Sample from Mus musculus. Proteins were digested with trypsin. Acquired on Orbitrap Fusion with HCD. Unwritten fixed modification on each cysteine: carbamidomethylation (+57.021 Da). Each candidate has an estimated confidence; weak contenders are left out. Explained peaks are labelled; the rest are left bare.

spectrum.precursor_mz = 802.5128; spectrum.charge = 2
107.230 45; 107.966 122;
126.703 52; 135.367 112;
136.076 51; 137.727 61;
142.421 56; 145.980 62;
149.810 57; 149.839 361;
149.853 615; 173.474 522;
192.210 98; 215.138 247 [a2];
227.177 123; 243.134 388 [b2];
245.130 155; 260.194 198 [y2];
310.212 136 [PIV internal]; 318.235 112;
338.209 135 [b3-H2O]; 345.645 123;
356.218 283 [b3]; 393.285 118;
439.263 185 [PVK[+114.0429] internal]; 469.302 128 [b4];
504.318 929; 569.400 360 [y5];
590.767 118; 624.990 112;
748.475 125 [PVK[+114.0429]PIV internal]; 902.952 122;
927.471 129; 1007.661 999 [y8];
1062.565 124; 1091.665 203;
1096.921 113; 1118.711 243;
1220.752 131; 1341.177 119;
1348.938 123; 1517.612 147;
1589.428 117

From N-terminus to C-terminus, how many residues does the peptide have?
Number of residues: 13.

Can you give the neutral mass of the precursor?
The expression (m/z − 1.00728) × 2 evaluates to 1603.011 Da.

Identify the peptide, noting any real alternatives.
{"ELLLQPVK[+114.0429]PIVLK": 0.99}

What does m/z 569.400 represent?
m/z 569.400 is y5: the last 5 residues (PIVLK), charge 1+.